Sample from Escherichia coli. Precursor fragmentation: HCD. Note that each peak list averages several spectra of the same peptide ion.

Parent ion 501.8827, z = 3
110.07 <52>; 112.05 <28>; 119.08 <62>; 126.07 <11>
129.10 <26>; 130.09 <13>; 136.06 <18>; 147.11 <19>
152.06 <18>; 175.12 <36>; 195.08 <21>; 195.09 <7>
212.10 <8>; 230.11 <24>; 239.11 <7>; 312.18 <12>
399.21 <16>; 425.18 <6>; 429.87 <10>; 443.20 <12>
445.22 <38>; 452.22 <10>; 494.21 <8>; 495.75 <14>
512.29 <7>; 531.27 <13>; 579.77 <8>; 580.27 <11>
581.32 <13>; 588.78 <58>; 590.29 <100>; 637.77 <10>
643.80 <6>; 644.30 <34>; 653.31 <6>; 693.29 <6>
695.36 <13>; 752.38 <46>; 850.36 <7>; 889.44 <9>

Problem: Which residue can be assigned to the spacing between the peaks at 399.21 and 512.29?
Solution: That is a gap of 113.08, so it matches leucine or isoleucine (L/I) (residue mass 113.08).

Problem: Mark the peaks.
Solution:
110.07 → immonium H
175.12 → y1
195.09 → int(HG)
212.10 → b2-H2O
230.11 → b2
239.11 → int(TH)
312.18 → y2
399.21 → y3
425.18 → int(DATH)
445.22 → y8-H3PO4²⁺
494.21 → y8²⁺
495.75 → y9-H3PO4²⁺
512.29 → y4
531.27 → y10-H3PO4²⁺
581.32 → y5-H3PO4
588.78 → y11-H3PO4²⁺
637.77 → y11²⁺
695.36 → y6-H3PO4
752.38 → y7-H3PO4
850.36 → y7
889.44 → y8-H3PO4

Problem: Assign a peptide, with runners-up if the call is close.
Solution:
1. TQDATHGNS[Phospho]LSHR (confidence 99%)

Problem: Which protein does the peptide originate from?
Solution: Large ribosomal subunit protein uL3 (rplC, P60438), residues 129 to 141.

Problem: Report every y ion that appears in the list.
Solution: y1, y2, y3, y4, y7, y8 and y11.

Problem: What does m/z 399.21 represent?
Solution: Ion: y3. m/z: 399.21. Corresponds to the last 3 residues (SHR), charge 1+.

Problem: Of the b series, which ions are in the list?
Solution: b2.